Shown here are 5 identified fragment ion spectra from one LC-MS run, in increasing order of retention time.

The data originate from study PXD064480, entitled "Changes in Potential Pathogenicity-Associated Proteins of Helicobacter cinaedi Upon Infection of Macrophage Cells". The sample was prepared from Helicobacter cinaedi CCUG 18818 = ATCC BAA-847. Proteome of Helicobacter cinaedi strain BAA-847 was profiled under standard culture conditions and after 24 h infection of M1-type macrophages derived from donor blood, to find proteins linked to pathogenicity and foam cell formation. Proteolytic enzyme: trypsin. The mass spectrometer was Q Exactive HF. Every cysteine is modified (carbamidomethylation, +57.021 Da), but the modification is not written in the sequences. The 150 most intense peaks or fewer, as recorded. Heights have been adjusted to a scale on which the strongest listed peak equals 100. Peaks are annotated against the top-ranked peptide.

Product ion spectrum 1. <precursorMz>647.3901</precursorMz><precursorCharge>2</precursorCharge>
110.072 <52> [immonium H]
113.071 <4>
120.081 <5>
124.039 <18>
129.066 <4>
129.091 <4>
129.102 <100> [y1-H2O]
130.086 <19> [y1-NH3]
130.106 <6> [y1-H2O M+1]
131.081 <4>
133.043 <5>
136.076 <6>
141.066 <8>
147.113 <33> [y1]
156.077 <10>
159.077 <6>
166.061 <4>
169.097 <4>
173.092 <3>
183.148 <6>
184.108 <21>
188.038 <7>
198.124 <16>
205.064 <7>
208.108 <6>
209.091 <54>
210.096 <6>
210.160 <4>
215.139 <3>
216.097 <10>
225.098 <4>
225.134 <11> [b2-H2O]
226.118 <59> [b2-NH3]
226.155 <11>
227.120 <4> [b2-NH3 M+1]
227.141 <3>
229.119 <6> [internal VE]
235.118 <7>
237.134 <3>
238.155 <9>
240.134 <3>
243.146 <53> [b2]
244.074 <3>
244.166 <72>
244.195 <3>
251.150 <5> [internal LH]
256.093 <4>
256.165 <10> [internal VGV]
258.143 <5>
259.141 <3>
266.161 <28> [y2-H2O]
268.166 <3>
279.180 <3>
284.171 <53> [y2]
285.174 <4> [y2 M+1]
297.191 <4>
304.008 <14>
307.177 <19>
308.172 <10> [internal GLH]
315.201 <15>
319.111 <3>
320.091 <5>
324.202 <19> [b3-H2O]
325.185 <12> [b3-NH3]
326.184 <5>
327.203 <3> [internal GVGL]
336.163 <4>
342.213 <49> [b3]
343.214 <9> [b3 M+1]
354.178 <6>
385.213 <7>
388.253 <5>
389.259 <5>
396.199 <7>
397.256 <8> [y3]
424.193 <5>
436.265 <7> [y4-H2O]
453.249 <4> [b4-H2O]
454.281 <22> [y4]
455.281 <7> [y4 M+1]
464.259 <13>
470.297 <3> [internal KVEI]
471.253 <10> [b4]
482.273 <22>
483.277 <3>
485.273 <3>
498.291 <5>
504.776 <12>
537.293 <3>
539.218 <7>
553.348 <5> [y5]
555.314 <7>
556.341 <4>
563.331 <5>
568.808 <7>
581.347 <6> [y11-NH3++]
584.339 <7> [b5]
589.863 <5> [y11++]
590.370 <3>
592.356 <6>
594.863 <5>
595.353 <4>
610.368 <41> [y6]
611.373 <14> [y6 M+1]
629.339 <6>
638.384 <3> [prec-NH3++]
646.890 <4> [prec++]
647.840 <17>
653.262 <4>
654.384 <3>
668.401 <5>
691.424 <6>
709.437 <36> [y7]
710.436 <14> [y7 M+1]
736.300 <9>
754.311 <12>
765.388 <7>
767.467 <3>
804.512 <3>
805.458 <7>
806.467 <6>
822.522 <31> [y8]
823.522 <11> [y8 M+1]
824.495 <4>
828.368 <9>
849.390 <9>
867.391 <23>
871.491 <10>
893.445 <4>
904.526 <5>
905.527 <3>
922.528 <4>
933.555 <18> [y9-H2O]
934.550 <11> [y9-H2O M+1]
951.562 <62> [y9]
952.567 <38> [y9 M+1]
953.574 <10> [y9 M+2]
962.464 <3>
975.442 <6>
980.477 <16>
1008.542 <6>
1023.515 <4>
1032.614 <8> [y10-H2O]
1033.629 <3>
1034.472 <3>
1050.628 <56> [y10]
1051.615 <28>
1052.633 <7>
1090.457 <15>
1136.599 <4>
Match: NKVEIVGVGLHK as its M+1 isotope
Estimated probability: 99%
Lower-ranked matches: n/a
Share of listed intensity explained: 54%; Bonds covered: 11 of 11; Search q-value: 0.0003; Protein: UDP-3-O-acyl-N-acetylglucosamine deacetylase (lpxC, A0AAI8QG40)

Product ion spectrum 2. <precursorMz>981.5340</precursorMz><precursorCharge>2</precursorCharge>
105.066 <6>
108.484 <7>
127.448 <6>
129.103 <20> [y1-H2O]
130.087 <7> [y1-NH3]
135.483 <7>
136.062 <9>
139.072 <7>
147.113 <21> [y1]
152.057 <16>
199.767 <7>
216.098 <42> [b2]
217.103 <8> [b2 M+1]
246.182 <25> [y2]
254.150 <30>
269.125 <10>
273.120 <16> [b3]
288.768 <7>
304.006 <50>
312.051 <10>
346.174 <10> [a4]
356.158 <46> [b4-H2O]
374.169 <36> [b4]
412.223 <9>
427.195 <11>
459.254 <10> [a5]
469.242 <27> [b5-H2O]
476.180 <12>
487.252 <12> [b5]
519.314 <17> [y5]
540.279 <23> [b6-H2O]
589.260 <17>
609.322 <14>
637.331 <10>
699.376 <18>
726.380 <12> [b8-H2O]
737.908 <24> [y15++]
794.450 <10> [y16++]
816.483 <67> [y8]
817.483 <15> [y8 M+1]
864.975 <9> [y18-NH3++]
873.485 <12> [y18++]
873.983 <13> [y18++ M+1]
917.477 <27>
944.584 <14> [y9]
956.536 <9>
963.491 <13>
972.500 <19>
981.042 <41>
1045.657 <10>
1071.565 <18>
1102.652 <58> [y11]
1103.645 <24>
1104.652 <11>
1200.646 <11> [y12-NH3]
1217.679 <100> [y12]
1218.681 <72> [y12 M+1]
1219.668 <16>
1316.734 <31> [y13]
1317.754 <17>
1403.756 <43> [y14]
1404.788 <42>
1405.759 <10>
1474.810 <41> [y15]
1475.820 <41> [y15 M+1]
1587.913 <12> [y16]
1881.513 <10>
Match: SQGTIASVN[Deamidated]GTKPTVSSVVK as its M+1 isotope
Estimated probability: 90%
Lower-ranked matches: n/a
Share of listed intensity explained: 63%; Bonds covered: 13 of 19; Protein: Flagellar P-ring protein (flgI, A0AAI8QGM7)

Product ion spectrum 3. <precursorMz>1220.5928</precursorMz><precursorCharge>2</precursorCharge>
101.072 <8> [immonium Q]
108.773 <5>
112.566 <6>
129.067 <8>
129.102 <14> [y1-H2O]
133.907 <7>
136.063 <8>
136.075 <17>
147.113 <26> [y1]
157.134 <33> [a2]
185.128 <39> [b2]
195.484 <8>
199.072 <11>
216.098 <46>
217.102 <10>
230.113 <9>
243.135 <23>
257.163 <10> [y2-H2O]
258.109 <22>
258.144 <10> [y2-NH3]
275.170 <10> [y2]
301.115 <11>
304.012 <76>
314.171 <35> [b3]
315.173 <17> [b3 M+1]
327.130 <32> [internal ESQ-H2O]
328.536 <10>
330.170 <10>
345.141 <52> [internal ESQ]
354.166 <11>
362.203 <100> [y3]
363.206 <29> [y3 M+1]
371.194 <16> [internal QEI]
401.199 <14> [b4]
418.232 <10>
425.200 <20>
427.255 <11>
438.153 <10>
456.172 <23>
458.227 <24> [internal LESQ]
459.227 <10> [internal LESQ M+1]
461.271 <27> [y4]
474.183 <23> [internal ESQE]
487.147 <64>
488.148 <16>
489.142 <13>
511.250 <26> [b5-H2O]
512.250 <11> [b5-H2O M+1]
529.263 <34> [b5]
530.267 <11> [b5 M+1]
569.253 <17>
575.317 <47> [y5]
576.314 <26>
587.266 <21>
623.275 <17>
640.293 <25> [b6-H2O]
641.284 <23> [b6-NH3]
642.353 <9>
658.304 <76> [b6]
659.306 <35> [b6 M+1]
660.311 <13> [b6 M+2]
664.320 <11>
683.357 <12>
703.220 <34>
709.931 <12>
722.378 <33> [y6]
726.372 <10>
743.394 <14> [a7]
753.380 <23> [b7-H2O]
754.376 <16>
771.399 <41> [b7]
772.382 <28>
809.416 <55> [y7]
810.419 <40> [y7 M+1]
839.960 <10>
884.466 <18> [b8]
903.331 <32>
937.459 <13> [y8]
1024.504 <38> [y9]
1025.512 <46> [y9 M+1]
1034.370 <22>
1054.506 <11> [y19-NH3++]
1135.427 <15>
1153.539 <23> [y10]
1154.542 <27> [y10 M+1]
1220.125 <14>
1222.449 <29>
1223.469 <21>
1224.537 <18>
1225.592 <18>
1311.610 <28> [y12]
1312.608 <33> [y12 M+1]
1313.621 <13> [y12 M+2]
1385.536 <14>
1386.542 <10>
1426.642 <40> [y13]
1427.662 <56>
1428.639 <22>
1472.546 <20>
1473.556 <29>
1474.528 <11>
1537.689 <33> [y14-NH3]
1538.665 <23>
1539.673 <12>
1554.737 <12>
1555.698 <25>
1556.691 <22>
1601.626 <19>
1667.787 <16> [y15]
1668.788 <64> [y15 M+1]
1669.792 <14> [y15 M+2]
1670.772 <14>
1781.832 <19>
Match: ALESQEILQDSAESQSFNVSQK as its M+2 isotope
Estimated probability: 98%
Lower-ranked matches: n/a
Share of listed intensity explained: 56%; Bonds covered: 19 of 21; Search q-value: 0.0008

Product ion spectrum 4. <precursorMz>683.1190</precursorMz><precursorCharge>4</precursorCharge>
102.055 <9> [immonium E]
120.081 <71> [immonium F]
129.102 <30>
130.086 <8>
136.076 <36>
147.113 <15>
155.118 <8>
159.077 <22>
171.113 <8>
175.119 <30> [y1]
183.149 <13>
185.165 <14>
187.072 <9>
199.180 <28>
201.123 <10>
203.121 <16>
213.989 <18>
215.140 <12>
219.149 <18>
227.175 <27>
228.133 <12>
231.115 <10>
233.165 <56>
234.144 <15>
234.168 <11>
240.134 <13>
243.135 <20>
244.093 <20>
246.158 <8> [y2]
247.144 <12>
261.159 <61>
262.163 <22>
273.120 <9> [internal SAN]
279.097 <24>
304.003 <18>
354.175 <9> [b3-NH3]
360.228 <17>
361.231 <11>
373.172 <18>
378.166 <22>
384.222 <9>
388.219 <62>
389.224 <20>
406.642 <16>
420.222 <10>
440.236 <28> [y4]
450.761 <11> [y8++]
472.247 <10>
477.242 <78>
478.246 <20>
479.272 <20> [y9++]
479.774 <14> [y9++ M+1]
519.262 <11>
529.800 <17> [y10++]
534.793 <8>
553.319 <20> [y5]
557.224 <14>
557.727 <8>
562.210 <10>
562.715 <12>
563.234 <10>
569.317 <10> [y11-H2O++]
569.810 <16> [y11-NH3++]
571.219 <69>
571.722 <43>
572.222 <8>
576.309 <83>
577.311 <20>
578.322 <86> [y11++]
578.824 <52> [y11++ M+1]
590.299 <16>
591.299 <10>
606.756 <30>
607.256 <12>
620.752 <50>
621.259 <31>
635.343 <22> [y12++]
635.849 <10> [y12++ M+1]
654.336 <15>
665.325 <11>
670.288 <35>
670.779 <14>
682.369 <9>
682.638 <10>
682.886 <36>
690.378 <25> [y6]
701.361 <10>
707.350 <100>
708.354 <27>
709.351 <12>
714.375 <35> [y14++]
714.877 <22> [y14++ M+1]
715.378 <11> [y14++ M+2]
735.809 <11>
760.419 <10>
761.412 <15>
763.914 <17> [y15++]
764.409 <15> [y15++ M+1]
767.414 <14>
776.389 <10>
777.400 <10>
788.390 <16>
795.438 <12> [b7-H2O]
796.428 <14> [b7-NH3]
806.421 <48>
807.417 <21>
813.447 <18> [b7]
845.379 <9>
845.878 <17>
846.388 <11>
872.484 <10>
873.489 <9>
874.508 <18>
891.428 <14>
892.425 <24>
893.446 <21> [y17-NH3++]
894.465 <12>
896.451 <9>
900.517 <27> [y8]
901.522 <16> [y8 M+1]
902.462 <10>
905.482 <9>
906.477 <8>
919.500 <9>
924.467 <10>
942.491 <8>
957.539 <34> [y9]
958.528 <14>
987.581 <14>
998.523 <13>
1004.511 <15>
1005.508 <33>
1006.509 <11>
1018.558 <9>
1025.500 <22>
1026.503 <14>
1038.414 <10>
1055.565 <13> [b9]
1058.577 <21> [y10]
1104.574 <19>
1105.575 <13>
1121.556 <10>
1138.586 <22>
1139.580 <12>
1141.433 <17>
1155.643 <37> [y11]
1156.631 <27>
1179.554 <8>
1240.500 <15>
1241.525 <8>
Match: QNKESILLEFVSANPTGPLHIGHAR as its M+1 isotope
Estimated probability: 99%
Lower-ranked matches: n/a
Share of listed intensity explained: 26%; Bonds covered: 14 of 24; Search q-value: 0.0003; Protein: Arginine--tRNA ligase (argS, A0ABN0B8T1)

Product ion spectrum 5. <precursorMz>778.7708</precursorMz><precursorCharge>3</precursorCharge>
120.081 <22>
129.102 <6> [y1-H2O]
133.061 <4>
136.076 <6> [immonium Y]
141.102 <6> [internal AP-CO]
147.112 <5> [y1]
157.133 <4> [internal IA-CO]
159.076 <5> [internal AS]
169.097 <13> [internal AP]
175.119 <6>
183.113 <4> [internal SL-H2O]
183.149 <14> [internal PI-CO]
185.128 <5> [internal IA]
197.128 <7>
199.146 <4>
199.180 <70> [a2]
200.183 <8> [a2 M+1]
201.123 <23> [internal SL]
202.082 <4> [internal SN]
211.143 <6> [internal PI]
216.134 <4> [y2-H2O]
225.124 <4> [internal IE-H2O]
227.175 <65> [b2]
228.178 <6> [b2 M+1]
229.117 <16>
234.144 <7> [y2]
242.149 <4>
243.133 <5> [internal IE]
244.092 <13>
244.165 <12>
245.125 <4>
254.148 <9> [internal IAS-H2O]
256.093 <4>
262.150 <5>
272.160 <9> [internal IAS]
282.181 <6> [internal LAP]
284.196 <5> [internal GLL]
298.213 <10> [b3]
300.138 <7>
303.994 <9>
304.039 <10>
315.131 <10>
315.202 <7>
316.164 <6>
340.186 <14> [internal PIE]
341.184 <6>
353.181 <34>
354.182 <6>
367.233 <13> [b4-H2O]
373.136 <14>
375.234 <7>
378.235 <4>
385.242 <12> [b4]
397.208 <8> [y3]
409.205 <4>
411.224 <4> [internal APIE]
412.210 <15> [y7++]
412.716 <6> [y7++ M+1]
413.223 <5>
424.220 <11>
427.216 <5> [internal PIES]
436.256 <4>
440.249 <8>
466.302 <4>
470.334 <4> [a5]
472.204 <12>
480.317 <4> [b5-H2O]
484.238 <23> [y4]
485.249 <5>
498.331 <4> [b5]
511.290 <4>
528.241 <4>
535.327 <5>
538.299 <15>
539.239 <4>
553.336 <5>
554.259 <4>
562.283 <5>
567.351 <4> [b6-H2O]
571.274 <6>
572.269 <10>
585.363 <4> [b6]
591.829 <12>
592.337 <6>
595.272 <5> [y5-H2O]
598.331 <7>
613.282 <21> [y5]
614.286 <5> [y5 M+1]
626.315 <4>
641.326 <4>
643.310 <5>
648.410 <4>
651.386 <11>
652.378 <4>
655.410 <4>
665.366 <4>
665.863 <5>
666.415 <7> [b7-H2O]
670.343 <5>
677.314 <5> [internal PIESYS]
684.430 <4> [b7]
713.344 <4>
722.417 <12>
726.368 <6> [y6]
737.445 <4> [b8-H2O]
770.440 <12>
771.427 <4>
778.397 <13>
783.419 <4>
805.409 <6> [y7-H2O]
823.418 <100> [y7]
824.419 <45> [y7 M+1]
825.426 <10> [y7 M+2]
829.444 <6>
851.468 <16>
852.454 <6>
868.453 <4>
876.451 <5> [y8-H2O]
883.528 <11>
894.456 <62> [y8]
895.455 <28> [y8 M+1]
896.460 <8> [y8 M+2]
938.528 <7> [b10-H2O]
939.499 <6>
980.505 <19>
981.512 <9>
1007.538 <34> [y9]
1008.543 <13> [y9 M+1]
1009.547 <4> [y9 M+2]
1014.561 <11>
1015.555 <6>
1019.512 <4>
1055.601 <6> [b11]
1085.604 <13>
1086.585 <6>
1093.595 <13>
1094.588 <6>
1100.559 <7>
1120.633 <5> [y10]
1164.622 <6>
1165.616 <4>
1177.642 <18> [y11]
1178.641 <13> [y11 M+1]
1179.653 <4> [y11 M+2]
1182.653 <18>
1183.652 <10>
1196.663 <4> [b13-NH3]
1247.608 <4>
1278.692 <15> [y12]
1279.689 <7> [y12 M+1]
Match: IIASLSVASNVTGLLAPIESYSK as its M+1 isotope
Estimated probability: 99%
Lower-ranked matches: n/a
Share of listed intensity explained: 58%; Bonds covered: 18 of 22; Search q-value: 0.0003; Protein: Aminotransferase (nifS_2, A0AAI8QH34)